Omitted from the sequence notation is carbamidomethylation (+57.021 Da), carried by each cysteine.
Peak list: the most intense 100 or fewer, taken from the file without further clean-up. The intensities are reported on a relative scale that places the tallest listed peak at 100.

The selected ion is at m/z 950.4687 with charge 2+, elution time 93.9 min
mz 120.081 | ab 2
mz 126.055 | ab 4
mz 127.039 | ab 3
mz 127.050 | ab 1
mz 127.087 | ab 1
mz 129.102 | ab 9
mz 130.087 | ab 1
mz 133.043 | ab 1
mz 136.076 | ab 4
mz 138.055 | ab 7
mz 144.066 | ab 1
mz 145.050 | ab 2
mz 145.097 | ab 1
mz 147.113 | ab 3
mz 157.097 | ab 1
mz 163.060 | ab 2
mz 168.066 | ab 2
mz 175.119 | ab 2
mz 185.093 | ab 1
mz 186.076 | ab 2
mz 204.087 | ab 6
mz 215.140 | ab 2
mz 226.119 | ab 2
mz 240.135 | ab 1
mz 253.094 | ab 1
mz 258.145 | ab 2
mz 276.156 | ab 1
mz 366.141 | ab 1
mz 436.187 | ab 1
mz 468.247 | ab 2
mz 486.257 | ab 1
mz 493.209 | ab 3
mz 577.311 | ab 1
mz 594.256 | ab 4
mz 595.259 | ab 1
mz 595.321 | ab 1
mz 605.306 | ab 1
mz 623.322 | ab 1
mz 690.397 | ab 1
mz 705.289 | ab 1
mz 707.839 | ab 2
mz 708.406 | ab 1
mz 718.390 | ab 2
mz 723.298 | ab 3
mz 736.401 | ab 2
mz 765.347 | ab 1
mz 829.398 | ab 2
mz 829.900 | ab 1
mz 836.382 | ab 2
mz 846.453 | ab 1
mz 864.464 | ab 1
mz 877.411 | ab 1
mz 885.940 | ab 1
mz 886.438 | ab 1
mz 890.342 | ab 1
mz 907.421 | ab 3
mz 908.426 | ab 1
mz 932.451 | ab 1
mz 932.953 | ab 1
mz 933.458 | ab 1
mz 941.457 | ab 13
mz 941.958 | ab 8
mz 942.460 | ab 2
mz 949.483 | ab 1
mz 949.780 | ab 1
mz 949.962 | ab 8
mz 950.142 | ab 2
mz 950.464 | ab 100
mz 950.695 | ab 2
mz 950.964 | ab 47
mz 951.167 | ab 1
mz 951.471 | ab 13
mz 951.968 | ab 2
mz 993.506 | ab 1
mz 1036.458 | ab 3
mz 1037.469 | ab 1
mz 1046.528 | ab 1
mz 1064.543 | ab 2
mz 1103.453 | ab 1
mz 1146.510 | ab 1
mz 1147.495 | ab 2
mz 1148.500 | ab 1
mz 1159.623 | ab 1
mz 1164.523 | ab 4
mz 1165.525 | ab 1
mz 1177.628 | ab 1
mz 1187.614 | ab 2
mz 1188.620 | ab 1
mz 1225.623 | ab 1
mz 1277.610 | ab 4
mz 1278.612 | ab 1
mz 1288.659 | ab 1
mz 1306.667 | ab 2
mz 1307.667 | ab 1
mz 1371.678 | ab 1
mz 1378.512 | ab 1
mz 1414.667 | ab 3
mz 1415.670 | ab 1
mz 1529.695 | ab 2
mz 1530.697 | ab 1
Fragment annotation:
- 147.113: y1 +K
- 276.156: y2 +E
- 436.187: y3 +C
- 493.209: y4 +G
- 594.256: y5 +T
- 723.298: y6 +E
- 836.382: y7 +L
- 907.421: y8 +A
- 1036.458: y9 +E
- 1164.523: y10 +Q
- 1277.610: y11 +L
- 1414.667: y12 +H
- 707.839: y12^2
- 1529.695: y13 +D
- 765.347: y13^2
- 829.398: y14^2 +K
- 885.940: y15^2 +L
- 486.257: b4
- 623.322: b5 +H
- 736.401: b6 +L
- 864.464: b7 +Q
- 993.506: b8 +E
- 1064.543: b9 +A
- 1177.628: b10 +L
- 1306.667: b11 +E
- 877.411: b15^2
- 129.102: y1-18
- 130.087: y1-17
- 258.145: y2-18
- 705.289: y6-18
- 1146.510: y10-18
- 1147.495: y10-17
- 468.247: b4-18
- 605.306: b5-18
- 718.390: b6-18
- 846.453: b7-18
- 1046.528: b9-18
- 1159.623: b10-18
- 1288.659: b11-18
- 215.140: a2
- 595.321: a5
- 708.406: a6
- 941.457: precursor-18^2
- 950.464: precursor^2
- 253.094: int DH
- 133.043: immonium C(cam)
- 595.259: y5 isotope
- 829.900: y14^2 isotope
- 886.438: y15^2 isotope
- 908.426: y8 isotope
- 941.958: precursor-18^2 isotope
- 942.460: precursor-18^2 2nd isotope
- 950.964: precursor^2 isotope
- 951.471: precursor^2 2nd isotope
- 951.968: precursor^2 3rd isotope
- 1037.469: y9 isotope
- 1148.500: y10-17 isotope
- 1165.525: y10 isotope
- 1278.612: y11 isotope
- 1307.667: b11 isotope
- 1415.670: y12 isotope
- 1530.697: y13 isotope
ID: ELKDHLQEALETGCEK
Confidence: high, 99%
Could also be: nothing close
Modifications: only the fixed ones; Molecular formula: C79H130N22O30S; Mass error: +9.7 ppm; Intensity explained: 79%; Bond coverage: 15 of 15; Measured neutral mass: 1898.923 Da

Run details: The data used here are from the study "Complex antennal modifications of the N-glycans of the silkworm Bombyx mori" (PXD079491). The sample was obtained from Bombyx mori. Conditions of this sample: extract: HILIC glycopeptide enrichment, trypsin in-solution digest. Protease: trypsin. Instrument = Q Exactive HF; fragmentation = HCD.